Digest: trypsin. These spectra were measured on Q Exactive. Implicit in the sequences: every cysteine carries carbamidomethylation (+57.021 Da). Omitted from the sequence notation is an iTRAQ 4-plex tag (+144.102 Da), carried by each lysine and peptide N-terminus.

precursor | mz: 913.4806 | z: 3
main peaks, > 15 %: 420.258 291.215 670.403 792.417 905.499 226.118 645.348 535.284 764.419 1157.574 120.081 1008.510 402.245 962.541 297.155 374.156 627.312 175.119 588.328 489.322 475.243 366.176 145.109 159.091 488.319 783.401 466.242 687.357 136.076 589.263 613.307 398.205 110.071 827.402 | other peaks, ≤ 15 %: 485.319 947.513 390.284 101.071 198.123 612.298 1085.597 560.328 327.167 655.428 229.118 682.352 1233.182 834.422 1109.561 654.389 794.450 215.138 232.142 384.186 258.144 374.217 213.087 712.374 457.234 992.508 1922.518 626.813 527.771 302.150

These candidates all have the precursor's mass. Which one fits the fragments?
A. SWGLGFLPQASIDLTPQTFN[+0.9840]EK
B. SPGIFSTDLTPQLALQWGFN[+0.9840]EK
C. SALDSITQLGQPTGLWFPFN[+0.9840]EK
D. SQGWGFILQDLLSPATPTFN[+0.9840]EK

A

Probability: 99%
Annotation:
- imm(Q), 101.071
- imm(F), 120.081
- whole tag, 145.109
- imm(W), 159.091
- internal PQ-CO, 198.123
- internal LT, 215.138
- internal PQ, 226.118
- internal ID, 229.118
- b1, 232.142
- y1, 291.215
- internal PQA, 297.155
- internal TPQ, 327.167
- internal PQAS, 384.186
- y2-H2O, 402.245
- y2, 420.258
- b3-H2O, 457.234
- b3, 475.243
- y3, 535.284
- a4, 560.328
- b4, 588.328
- internal PQTFN[+0.9840], 589.263
- internal PQASID, 612.298
- b5, 645.348
- y4, 682.352
- a6, 764.419
- y5, 783.401
- b6, 792.417
- b7, 905.499
- y7, 1008.510
- y8, 1109.561